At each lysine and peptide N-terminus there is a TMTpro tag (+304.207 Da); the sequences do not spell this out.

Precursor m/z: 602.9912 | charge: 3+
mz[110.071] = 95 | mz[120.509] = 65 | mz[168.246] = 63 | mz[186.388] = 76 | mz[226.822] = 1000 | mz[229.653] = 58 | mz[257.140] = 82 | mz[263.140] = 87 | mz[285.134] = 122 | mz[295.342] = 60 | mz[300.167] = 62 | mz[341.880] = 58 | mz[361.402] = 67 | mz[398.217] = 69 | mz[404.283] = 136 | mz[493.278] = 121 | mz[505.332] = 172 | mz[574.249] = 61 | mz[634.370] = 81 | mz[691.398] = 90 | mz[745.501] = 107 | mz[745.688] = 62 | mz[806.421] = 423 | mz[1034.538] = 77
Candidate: VTADDVELIHFPF - high, 99%
Modified residues: only the fixed ones
Elemental formula: C79[13C]7H128N16[15N]2O24
Calculated monoisotopic mass: 1805.9524 Da
Backbone bonds with an ion: 6 of 12
Matched peaks: 806.421: b5 | 505.332: b2 | 404.283: b1 | 493.278: internal-ELIH | 110.071: Imm-H | 691.398: b4 | 263.140: y2 | 1034.538: b7 | 398.217: internal-IHF

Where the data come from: Proteins were proteolysed with trypsin. Source instrument: Orbitrap Fusion Lumos.